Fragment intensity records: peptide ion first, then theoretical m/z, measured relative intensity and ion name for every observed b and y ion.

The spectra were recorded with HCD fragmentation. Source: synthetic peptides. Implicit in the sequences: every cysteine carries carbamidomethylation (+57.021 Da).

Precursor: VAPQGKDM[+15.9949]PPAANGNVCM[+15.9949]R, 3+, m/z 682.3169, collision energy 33
<171.113, 551> [b2]
<175.119, 135> [y1]
<422.205, 94> [b8^2]
<482.185, 513> [y3]
<553.247, 169> [y10^2]
<581.253, 323> [y4]
<601.774, 999> [y11^2]
<675.292, 138> [y12^2]
<695.296, 240> [y5]
<752.318, 738> [y6]
<825.363, 484> [y15^2]
<843.403, 189> [b8]
<866.361, 744> [y7]
<889.393, 144> [y16^2]
<937.398, 811> [y8]
<937.919, 622> [y17^2]
<1008.435, 360> [y9]
<1105.488, 415> [y10]
<1202.541, 400> [y11]

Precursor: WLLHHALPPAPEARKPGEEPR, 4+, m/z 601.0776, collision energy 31
<136.589, 4> [y2^2]
<175.119, 144> [y1]
<272.172, 378> [y2]
<300.171, 34> [b2]
<344.190, 40> [b5^2]
<379.708, 108> [b6^2]
<401.214, 33> [y3]
<422.558, 173> [y11^3]
<436.250, 100> [b7^2]
<446.237, 20> [y12^3]
<478.588, 119> [y13^3]
<478.594, 119> [b13^3]
<484.767, 110> [y8^2]
<484.777, 110> [b8^2]
<510.939, 999> [y14^3]
<520.286, 152> [y9^2]
<550.314, 34> [b4]
<568.822, 31> [b10^2]
<584.807, 34> [y10^2]
<617.999, 41> [y17^3]
<633.333, 554> [y11^2]
<663.685, 19> [y18^3]
<668.852, 154> [y12^2]
<684.331, 46> [y6]
<687.373, 65> [b5]
<701.380, 56> [y19^3]
<717.378, 984> [y13^2]
<717.388, 984> [b13^2]
<739.075, 36> [y20^3]
<758.410, 195> [b6]
<765.905, 615> [y14^2]
<822.447, 46> [y15^2]
<857.965, 46> [y16^2]
<871.494, 299> [b7]
<926.495, 50> [y17^2]

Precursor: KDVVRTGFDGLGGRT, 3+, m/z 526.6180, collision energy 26
<120.066, 56> [y1]
<244.129, 36> [b2]
<333.188, 13> [y3]
<343.198, 13> [b3]
<390.210, 127> [y4]
<442.266, 8> [b4]
<452.256, 21> [b8^2]
<503.294, 19> [y5]
<509.769, 115> [b9^2]
<538.280, 25> [b10^2]
<560.315, 128> [y6]
<568.794, 32> [y11^2]
<594.822, 39> [b11^2]
<618.328, 107> [y12^2]
<667.862, 306> [y13^2]
<675.342, 49> [y7]
<725.376, 999> [y14^2]

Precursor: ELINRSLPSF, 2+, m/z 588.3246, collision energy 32
<166.086, 274> [y1]
<243.134, 165> [b2]
<253.118, 218> [y2]
<350.171, 911> [y3]
<462.269, 17> [b8^2]
<463.255, 19> [y4]
<626.362, 62> [b5]
<706.388, 48> [y6]
<713.394, 260> [b6]
<820.431, 331> [y7]
<826.478, 999> [b7]
<933.515, 548> [y8]
<1010.563, 96> [b9]
<1046.599, 14> [y9]

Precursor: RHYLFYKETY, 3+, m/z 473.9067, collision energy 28
<147.587, 70> [b2^2]
<182.081, 312> [y1]
<229.119, 341> [b3^2]
<283.129, 78> [y2]
<285.661, 266> [b4^2]
<294.167, 495> [b2]
<359.195, 102> [b5^2]
<425.703, 50> [y6^2]
<440.727, 19> [b6^2]
<457.231, 999> [b3]
<504.774, 27> [b7^2]
<540.266, 256> [y4]
<569.296, 200> [b8^2]
<570.315, 537> [b4]
<619.819, 172> [b9^2]
<703.330, 363> [y5]
<717.383, 198> [b5]
<850.398, 426> [y6]
<880.446, 130> [b6]
<963.482, 59> [y7]
<1008.541, 19> [b7]

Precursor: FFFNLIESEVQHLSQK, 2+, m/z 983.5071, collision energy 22
<147.113, 110> [y1]
<275.171, 172> [y2]
<295.144, 223> [b2]
<362.203, 758> [y3]
<442.213, 90> [b3]
<475.287, 325> [y4]
<556.255, 197> [b4]
<612.346, 477> [y5]
<649.341, 23> [y11^2]
<669.340, 619> [b5]
<705.883, 59> [y12^2]
<740.405, 386> [y6]
<762.904, 286> [y13^2]
<782.424, 385> [b6]
<836.439, 596> [y14^2]
<839.473, 309> [y7]
<846.425, 26> [b14^2]
<909.973, 103> [y15^2]
<910.454, 160> [b15^2]
<911.466, 258> [b7]
<968.516, 221> [y8]
<998.498, 75> [b8]
<1055.548, 715> [y9]
<1127.541, 74> [b9]
<1184.591, 999> [y10]
<1226.609, 107> [b10]
<1297.675, 724> [y11]
<1354.668, 65> [b11]
<1410.759, 124> [y12]
<1491.727, 89> [b12]
<1524.802, 89> [y13]
<1604.811, 275> [b13]
<1671.870, 26> [y14]
<1691.843, 61> [b14]
<1819.901, 41> [b15]

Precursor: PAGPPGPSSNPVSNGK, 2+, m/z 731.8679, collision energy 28
<147.113, 26> [y1]
<169.097, 54> [b2]
<204.134, 63> [y2]
<226.119, 99> [b3]
<318.177, 75> [y3]
<323.171, 102> [b4]
<405.209, 159> [y4]
<420.224, 42> [b5]
<477.246, 118> [b6]
<493.749, 7> [y10^2]
<504.278, 6> [y5]
<570.786, 79> [y12^2]
<574.298, 7> [b7]
<601.330, 138> [y6]
<619.312, 999> [y13^2]
<647.823, 697> [y14^2]
<661.330, 16> [b8]
<683.341, 68> [y15^2]
<715.373, 33> [y7]
<748.362, 21> [b9]
<802.405, 27> [y8]
<862.405, 93> [b10]
<889.437, 14> [y9]
<959.458, 13> [b11]
<986.490, 144> [y10]
<1043.512, 87> [y11]
<1058.526, 69> [b12]
<1140.564, 312> [y12]
<1145.559, 24> [b13]
<1237.617, 40> [y13]
<1259.601, 21> [b14]
<1294.639, 49> [y14]
<1365.676, 14> [y15]

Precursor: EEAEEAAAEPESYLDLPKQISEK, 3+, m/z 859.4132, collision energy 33
<147.113, 125> [y1]
<259.092, 517> [b2]
<276.155, 48> [y2]
<330.130, 517> [b3]
<363.187, 244> [y3]
<415.243, 36> [y7^2]
<459.172, 144> [b4]
<476.271, 130> [y4]
<585.840, 23> [y10^2]
<588.215, 73> [b5]
<604.330, 88> [y5]
<659.252, 65> [b6]
<667.372, 43> [y11^2]
<710.888, 124> [y12^2]
<730.289, 30> [b7]
<732.425, 54> [y6]
<775.409, 41> [y13^2]
<801.326, 33> [b8]
<823.935, 999> [y14^2]
<829.478, 699> [y7]
<888.457, 91> [y15^2]
<923.975, 98> [y16^2]
<942.562, 321> [y8]
<959.494, 102> [y17^2]
<995.012, 78> [y18^2]
<1057.589, 310> [y9]
<1170.673, 232> [y10]
<1333.736, 102> [y11]
<1420.768, 119> [y12]
<1549.811, 39> [y13]
<1646.864, 244> [y14]

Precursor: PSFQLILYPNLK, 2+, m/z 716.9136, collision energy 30
<147.113, 560> [y1]
<185.092, 399> [b2]
<260.197, 255> [y2]
<332.160, 186> [b3]
<460.219, 399> [b4]
<471.293, 999> [y4]
<573.303, 400> [b5]
<634.356, 423> [y5]
<686.387, 298> [b6]
<747.440, 442> [y6]
<799.471, 175> [b7]
<860.524, 426> [y7]
<962.535, 198> [b8]
<973.608, 269> [y8]

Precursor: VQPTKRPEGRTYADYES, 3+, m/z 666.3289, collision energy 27
<106.050, 38> [y1]
<228.134, 325> [b2]
<235.092, 8> [y2]
<325.187, 1> [b3]
<355.719, 2> [b6^2]
<398.156, 5> [y3]
<468.767, 1> [b8^2]
<644.278, 1> [y11^2]
<722.329, 3> [y12^2]
<786.376, 6> [y13^2]
<800.416, 35> [b14^2]
<836.900, 14> [y14^2]
<881.947, 25> [b15^2]
<885.426, 999> [y15^2]
<946.469, 42> [b16^2]
<949.456, 7> [y16^2]
<1061.453, 4> [y9]
<1287.549, 3> [y11]

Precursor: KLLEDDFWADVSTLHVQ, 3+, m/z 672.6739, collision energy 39
<147.076, 366> [y1]
<242.186, 128> [b2]
<246.145, 95> [y2]
<355.270, 153> [b3]
<383.204, 855> [y3]
<484.313, 174> [b4]
<496.288, 150> [y4]
<524.261, 49> [b8^2]
<597.336, 184> [y5]
<599.340, 254> [b5]
<684.367, 639> [y6]
<714.367, 601> [b6]
<783.436, 159> [y7]
<861.435, 999> [b7]
<898.463, 222> [y8]
<969.500, 133> [y9]
<1047.515, 190> [b8]
<1118.552, 64> [b9]
<1233.579, 231> [b10]

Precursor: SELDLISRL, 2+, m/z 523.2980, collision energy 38
<132.102, 12> [y1]
<217.082, 797> [b2]
<288.203, 42> [y2]
<330.166, 44> [b3]
<375.235, 412> [y3]
<445.193, 64> [b4]
<488.319, 605> [y4]
<558.277, 10> [b5]
<601.403, 668> [y5]
<716.430, 999> [y6]
<829.514, 637> [y7]
<958.557, 15> [y8]